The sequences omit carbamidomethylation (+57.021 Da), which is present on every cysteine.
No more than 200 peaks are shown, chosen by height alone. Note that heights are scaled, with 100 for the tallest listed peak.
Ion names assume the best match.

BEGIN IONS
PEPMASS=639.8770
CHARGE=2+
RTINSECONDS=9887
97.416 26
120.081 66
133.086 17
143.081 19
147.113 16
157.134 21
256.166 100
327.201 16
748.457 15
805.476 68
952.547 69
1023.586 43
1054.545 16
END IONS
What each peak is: b3+ at 256.166; y8+ at 952.547; y7+ at 805.476; immonium F at 120.081; y9+ at 1023.586; b2+ at 143.081; y1+ at 147.113; b4+ at 327.201; y6+ at 748.457
Peptide: AALAFGFLDLLK
Assignment confidence: 99%
Other contenders: n/a
Modifications: none
Chemical formula: C63H99N13O15
Error: +0.8 ppm
Backbone bonds with an ion: 6 of 11
Protein: Integrator complex subunit 14 (Ints14, Q8R3P6)
Precursor neutral mass: 1277.739 Da
Residues whose order the peaks leave open: F7-L11

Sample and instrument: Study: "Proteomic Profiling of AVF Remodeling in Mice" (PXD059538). Source species: Mus musculus. Experimental condition: material: inferior vena cava tissue; time: postoperative day 7. Protease for the digest: trypsin. MS instrument: Q Exactive HF.